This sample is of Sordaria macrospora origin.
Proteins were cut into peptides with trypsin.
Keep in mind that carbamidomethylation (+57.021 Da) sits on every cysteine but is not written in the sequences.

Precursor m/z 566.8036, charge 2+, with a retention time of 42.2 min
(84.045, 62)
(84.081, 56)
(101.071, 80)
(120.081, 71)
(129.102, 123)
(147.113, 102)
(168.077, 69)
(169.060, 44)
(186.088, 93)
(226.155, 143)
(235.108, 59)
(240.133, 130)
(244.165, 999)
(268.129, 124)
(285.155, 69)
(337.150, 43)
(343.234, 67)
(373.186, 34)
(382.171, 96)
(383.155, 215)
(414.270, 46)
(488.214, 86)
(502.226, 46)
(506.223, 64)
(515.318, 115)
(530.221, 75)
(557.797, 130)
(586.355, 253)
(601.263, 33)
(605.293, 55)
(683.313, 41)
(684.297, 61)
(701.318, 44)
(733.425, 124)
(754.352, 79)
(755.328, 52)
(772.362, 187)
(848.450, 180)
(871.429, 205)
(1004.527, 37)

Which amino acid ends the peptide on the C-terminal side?
Lysine [K].

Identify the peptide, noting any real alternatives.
{"QGVDFATAVPK": "high, 99%"}

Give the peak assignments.
147.113 y1 | 244.165 y2 | 343.234 y3 | 414.270 y4 | 515.318 y5 | 586.355 y6 | 733.425 y7 | 848.450 y8 | 186.088 b2 | 285.155 b3 | 129.102 y1-H2O | 226.155 y2-H2O | 168.077 b2-H2O | 169.060 b2-NH3 | 268.129 b3-NH3 | 382.171 b4-H2O | 383.155 b4-NH3 | 530.221 b5-NH3 | 601.263 b6-NH3 | 701.318 b7-H2O | 772.362 b8-H2O | 871.429 b9-H2O | 101.071 a1 | 557.797 precursor-H2O++ | 84.045 immonium Q-NH3 | 84.081 immonium K-NH3 | 120.081 immonium F

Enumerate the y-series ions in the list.
y1, y2, y3, y4, y5, y6, y7 and y8.

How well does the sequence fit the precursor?
Using the theoretical m/z of 566.8035, one obtains an error of +0.2 ppm.